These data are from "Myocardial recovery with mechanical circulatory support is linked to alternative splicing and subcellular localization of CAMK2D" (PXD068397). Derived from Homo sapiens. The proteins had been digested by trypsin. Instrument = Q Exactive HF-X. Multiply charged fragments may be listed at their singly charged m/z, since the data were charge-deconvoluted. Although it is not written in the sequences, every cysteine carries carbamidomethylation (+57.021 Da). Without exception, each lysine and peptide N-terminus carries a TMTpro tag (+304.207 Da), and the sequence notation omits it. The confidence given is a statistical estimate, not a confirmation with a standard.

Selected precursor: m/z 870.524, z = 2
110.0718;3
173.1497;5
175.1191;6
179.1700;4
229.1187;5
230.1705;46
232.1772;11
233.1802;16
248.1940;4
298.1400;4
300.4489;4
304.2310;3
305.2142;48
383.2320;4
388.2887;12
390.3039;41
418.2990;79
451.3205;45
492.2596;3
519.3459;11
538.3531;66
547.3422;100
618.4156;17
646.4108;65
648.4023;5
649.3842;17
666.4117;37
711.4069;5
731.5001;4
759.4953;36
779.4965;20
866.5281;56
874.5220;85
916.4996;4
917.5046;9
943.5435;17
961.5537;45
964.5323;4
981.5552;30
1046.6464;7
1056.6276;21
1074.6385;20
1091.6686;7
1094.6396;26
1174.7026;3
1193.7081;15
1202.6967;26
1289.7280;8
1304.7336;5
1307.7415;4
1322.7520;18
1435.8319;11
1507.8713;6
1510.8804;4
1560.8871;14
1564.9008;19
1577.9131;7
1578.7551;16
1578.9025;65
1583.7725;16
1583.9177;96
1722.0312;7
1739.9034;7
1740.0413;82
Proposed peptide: IEVLDSLQSK
Confidence: 99%
Chemical formula: C65[13C]14H136N14[15N]4O24; Explained intensity: 72%; Bond coverage: 9 of 9; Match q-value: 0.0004; Species: Homo sapiens; Residues the ladder does not order: none
Fragment assignments:
b2: 547.3422
b5: 874.5220
precursor: 1740.0413
b1: 418.2990
y2: 538.3531
b3: 646.4108
y5: 866.5281
whole tag: 305.2142
b6: 961.5537
y1: 451.3205
a1: 390.3039
y3: 666.4117
b4: 759.4953
y6: 981.5552
y7: 1094.6396
b8: 1202.6967
b7-18: 1056.6276
b7: 1074.6385
y4: 779.4965
y9: 1322.7520
b6-18: 943.5435
y3-17: 649.3842
a3: 618.4156
y8: 1193.7081
a2: 519.3459
b9: 1289.7280
a7: 1046.6464
y3-18: 648.4023
internal-EV: 229.1187
y9-18: 1304.7336
y6-17: 964.5323
a4: 731.5001
a8: 1174.7026